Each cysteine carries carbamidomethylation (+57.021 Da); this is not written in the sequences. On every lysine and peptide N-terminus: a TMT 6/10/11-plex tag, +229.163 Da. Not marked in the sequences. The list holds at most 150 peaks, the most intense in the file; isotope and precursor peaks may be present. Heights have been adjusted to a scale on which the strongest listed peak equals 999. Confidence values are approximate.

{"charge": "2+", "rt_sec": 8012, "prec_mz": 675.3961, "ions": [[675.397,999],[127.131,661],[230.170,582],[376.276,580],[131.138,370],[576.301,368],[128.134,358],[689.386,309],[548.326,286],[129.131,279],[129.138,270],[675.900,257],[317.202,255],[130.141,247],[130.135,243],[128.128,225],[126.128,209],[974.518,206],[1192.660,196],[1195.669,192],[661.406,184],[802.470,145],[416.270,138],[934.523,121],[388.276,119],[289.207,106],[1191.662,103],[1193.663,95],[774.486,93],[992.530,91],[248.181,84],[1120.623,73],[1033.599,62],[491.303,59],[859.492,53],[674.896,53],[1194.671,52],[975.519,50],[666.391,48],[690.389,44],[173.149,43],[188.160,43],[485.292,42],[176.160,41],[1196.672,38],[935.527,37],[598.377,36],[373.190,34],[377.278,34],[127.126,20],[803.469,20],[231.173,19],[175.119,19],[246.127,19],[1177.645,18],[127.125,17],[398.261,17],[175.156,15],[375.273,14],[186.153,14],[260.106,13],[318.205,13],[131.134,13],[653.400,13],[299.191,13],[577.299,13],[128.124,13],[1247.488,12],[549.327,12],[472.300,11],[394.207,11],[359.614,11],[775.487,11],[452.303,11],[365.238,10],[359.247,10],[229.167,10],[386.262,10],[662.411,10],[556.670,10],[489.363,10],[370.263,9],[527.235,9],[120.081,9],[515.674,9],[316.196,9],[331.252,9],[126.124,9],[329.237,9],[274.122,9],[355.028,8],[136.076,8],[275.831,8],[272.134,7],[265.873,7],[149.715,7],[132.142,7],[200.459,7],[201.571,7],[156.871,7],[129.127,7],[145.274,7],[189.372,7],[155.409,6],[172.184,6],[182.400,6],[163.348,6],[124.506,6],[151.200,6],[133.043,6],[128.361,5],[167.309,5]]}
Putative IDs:
#1 SVCLIGDK (0.99)
Mods: only the fixed ones; Chemical formula: C53[13C]8H106N12[15N]2O17S; Theoretical neutral mass: 1348.7790 Da; Backbone bonds with an ion: 7 of 7; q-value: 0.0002; From protein: SWI/SNF-related matrix-associated actin-dependent regulator of chromatin subfamily A member 5 (SMARCA5, O60264); Position in protein: 257-264; Neutral mass: 1348.778 Da; Order not shown by the fragments: none
Peak labels: [(675.40, "precursor 2+"), (127.13, "reporter ion"), (230.17, "intact tag"), (376.28, "y1"), (131.14, "reporter ion"), (576.30, "b3"), (128.13, "reporter ion"), (689.39, "b4"), (548.33, "y3"), (129.13, "reporter ion"), (129.14, "reporter ion"), (675.90, "precursor 2+ 13C"), (317.20, "b1"), (130.14, "reporter ion"), (130.14, "reporter ion"), (128.13, "reporter ion"), (126.13, "reporter ion"), (974.52, "b7"), (661.41, "y4"), (802.47, "b5"), (416.27, "b2"), (934.52, "y6"), (388.28, "a2"), (289.21, "a1"), (774.49, "y5"), (1033.60, "y7"), (491.30, "y2"), (859.49, "b6"), (975.52, "b7 13C"), (666.39, "precursor-H2O 2+"), (690.39, "b4 13C"), (935.53, "y6 13C"), (373.19, "internal VCL"), (377.28, "y1 13C"), (127.13, "reporter ion"), (803.47, "b5 13C"), (231.17, "intact tag 13C"), (246.13, "internal CL-CO"), (127.13, "reporter ion"), (398.26, "b2-H2O"), (260.11, "internal VC"), (318.21, "b1 13C"), (131.13, "reporter ion"), (128.12, "reporter ion"), (549.33, "y3 13C"), (775.49, "y5 13C"), (359.25, "y1-NH3"), (662.41, "y4 13C"), (126.12, "reporter ion"), (274.12, "internal CL"), (132.14, "reporter ion 13C"), (129.13, "reporter ion"), (133.04, "imm(C(cam))")]

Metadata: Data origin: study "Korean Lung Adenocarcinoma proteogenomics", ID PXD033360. Taxon: Homo sapiens. Conditions of this sample: material: lung tissue; clinical group: never-smoker lung adenocarcinoma without EGFR or ALK alteration; extract: tryptic peptides, high-pH reversed-phase fraction, global proteome; fraction: 9. Protease: trypsin. MS2 spectra: HCD, acquired on Q Exactive.